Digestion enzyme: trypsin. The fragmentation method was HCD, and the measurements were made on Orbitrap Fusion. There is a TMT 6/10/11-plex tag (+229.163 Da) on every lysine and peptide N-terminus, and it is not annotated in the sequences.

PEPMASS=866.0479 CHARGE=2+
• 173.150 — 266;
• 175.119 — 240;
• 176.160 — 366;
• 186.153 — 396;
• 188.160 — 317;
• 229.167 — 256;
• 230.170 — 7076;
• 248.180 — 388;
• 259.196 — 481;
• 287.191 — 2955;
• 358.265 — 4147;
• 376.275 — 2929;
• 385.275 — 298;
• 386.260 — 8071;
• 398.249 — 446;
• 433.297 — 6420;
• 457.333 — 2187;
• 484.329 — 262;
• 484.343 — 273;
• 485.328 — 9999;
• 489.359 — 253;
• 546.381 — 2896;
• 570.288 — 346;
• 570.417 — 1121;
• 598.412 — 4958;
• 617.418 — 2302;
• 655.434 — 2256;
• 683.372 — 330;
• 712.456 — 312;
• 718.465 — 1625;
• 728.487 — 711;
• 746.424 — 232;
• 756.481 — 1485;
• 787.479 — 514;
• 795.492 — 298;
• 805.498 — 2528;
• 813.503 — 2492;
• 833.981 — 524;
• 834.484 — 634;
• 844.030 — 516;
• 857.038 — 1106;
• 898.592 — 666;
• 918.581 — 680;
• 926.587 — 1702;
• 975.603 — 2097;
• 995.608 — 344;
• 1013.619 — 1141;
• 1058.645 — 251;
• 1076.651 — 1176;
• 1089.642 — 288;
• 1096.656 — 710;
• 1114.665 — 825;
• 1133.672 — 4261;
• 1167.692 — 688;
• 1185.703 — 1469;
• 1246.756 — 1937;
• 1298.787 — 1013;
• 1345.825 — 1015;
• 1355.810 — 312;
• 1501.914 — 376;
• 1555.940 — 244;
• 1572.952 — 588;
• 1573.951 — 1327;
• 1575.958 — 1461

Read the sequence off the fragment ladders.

A precursor at m/z 866.0479 with charge 2+ means a neutral mass of 1730.081 Da.

Take water plus a proton (19.018) as the start and read the y series from the C-terminus:
y1 376.275: +357.257 = K(+229.16)
y2 433.297: +57.022 = G
y3 546.381: +113.084 = L/I
y4 617.418: +71.037 = A
y5 718.465: +101.047 = T
y6 805.498: +87.033 = S
y7 918.581: +113.083 = L/I
y8 975.603: +57.022 = G
y9 1076.651: +101.048 = T
y10 1133.672: +57.021 = G
y11 1246.756: +113.084 = L/I
y12 1345.825: +99.069 = V
Last y ion to MH+: 385.26 = a gap that may be R, or G + V, after taking off the terminal +229.16 (this step gives no order)

In the b series, reading runs from the N-terminus and begins at a proton (1.007):
b1 287.191: +286.184 = G with the terminal +229.16
b2 386.260: +99.069 = V
b3 485.328: +99.068 = V
b4 598.412: +113.084 = L/I
b5 655.434: +57.022 = G
b6 756.481: +101.047 = T
b7 813.503: +57.022 = G
b8 926.587: +113.084 = L/I
b9 1013.619: +87.032 = S
b10 1114.665: +101.046 = T
b11 1185.703: +71.038 = A
b12 1298.787: +113.084 = L/I
b13 1355.810: +57.023 = G
Gap from the last b ion to MH+ - H2O: 357.27 = K(+229.16)

The peptide assignment is GVVIGTGLSTAIGK, for which the calculated mass is 1730.071 Da. Telling L from I takes more than these masses.

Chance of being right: 90%
Fragment ions:
* 230.170 = tag ion
* 259.196 = a1
* 287.191 = b1
* 358.265 = a2
* 376.275 = y1
* 386.260 = b2
* 433.297 = y2
* 457.333 = a3
* 485.328 = b3
* 546.381 = y3
* 570.417 = a4
* 598.412 = b4
* 617.418 = y4
* 655.434 = b5
* 718.465 = y5
* 728.487 = a6
* 756.481 = b6
* 787.479 = y6-H2O
* 795.492 = b7-H2O
* 805.498 = y6
* 813.503 = b7
* 857.038 = precursor-H2O++
* 898.592 = a8
* 918.581 = y7
* 926.587 = b8
* 975.603 = y8
* 995.608 = b9-H2O
* 1013.619 = b9
* 1058.645 = y9-H2O
* 1076.651 = y9
* 1096.656 = b10-H2O
* 1114.665 = b10
* 1133.672 = y10
* 1167.692 = b11-H2O
* 1185.703 = b11
* 1246.756 = y11
* 1298.787 = b12
* 1345.825 = y12
* 1355.810 = b13